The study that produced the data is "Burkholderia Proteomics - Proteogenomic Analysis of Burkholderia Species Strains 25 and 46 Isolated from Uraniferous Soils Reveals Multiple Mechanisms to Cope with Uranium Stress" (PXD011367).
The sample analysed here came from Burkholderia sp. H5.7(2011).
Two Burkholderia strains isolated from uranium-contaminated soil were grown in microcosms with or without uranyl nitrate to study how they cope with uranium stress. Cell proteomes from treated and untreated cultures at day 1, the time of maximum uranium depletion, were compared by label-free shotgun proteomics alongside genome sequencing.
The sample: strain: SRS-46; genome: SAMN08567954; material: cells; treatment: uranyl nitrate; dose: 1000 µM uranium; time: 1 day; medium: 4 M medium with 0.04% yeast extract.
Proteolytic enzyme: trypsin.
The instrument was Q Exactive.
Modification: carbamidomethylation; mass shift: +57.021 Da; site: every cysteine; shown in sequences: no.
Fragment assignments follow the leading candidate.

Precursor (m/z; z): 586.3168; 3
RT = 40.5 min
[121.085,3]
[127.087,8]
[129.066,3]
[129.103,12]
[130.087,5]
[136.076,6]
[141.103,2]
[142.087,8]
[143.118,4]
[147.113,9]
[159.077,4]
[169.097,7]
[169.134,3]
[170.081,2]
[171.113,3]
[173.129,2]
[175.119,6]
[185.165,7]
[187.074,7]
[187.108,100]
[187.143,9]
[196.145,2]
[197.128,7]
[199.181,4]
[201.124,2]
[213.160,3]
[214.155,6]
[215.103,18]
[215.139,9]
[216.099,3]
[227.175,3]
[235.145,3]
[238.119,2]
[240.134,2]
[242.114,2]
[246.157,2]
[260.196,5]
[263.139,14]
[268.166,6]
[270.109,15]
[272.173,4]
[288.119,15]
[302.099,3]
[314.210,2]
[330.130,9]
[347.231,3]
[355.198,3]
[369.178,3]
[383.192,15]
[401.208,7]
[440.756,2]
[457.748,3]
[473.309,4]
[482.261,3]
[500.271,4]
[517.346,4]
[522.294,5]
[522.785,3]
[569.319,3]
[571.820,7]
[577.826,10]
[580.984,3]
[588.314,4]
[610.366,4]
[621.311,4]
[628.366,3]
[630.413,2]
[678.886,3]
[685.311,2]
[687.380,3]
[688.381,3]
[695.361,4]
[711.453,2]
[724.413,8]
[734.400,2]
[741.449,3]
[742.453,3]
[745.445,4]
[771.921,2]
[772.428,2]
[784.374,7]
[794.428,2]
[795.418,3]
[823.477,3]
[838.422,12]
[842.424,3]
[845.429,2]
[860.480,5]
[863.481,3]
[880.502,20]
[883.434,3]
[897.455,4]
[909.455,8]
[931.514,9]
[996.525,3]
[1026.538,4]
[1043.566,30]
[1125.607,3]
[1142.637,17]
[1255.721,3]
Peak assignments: y1 +K = 147.113; y2 +L = 260.196; y4 +NV = 473.309; y5 +H = 610.366; y6 +N = 724.413; y7 +V = 823.477; y8 +G = 880.502; y8++ = 440.756; y9 +Y = 1043.566; y10 +V = 1142.637; y10++ = 571.820; y11 +I = 1255.721; y11++ = 628.366; y12++ +T = 678.886; y14++ +DA = 771.921; b2 +DV = 215.103; b3 +D = 330.130; y1-H2O = 129.103; y1-NH3 = 130.087; y8-NH3 = 863.481; y9-NH3 = 1026.538; y10-NH3 = 1125.607; a2 = 187.108; IV-CO internal = 185.165; TI-CO internal = 187.143; TI-H2O internal = 197.128; IV internal = 213.160; TI internal = 215.139; VY-CO internal = 235.145; VY internal = 263.139; DAT-H2O internal = 270.109; DAT internal = 288.119; TIV internal = 314.210; immonium Y = 136.076; y14++ isotope = 772.428
Match: DVDATIVYGVNHNVLK (0.99)
Formula: C78H125N21O25
Matched intensity: 57%
Bond coverage: 13 of 15
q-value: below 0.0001
Observed mass: 1755.929 Da
Likely interfering peptide: QIADDLGISIK, charge 2, m/z 586.83; its peaks: y3 = 347.231; y7 = 745.445; y8 = 860.480; y9 = 931.514